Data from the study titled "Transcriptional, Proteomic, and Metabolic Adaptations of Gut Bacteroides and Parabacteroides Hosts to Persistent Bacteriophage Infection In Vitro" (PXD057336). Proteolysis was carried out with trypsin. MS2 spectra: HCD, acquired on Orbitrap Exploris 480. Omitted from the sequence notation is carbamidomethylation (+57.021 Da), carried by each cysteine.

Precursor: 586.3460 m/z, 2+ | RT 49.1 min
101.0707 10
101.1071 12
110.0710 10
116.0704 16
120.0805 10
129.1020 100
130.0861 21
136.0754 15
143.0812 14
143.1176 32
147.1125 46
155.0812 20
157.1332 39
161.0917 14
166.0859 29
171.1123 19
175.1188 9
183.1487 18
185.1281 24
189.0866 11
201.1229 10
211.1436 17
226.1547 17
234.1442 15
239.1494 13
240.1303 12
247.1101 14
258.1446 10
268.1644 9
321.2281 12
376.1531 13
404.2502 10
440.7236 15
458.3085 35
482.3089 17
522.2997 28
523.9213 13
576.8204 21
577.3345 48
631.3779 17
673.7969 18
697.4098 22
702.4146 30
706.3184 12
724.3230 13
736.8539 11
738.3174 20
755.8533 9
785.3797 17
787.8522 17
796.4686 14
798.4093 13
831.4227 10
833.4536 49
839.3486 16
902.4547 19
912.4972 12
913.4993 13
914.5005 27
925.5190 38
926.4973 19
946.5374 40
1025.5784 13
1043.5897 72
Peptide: KPLMAGAVSGLK
Confidence in the match: 0.99
Formula: C52H94N14O14S
Calculated monoisotopic mass: 1170.6795 Da
Precursor mass error: -1.7 ppm
Share of listed intensity explained: 38%
Observed mass: 1170.677 Da
Residues the ladder does not order: G6-V8, S9-G10
Peaks accounted for:
101.0707 10 unassigned
101.1071 12 a1+
110.0710 10 unassigned
116.0704 16 unassigned
120.0805 10 unassigned
129.1020 100 y1-H2O+
130.0861 21 y1-NH3+
136.0754 15 unassigned
143.0812 14 unassigned
143.1176 32 unassigned
147.1125 46 y1+
155.0812 20 unassigned
157.1332 39 unassigned
161.0917 14 unassigned
166.0859 29 unassigned
171.1123 19 unassigned
175.1188 9 unassigned
183.1487 18 unassigned
185.1281 24 unassigned
189.0866 11 unassigned
201.1229 10 unassigned
211.1436 17 unassigned
226.1547 17 b2+
234.1442 15 unassigned
239.1494 13 unassigned
240.1303 12 unassigned
247.1101 14 unassigned
258.1446 10 internal AVS
268.1644 9 unassigned
321.2281 12 b3-H2O+
376.1531 13 unassigned
404.2502 10 y4+
440.7236 15 unassigned
458.3085 35 unassigned
482.3089 17 unassigned
522.2997 28 y11++
523.9213 13 unassigned
576.8204 21 unassigned
577.3345 48 unassigned
631.3779 17 y7+
673.7969 18 unassigned
697.4098 22 unassigned
702.4146 30 y8+
706.3184 12 unassigned
724.3230 13 unassigned
736.8539 11 unassigned
738.3174 20 unassigned
755.8533 9 unassigned
785.3797 17 unassigned
787.8522 17 unassigned
796.4686 14 unassigned
798.4093 13 unassigned
831.4227 10 unassigned
833.4536 49 y9+
839.3486 16 unassigned
902.4547 19 unassigned
912.4972 12 b10+
913.4993 13 b10+ 13C
914.5005 27 unassigned
925.5190 38 unassigned
926.4973 19 unassigned
946.5374 40 y10+
1025.5784 13 b11+
1043.5897 72 y11+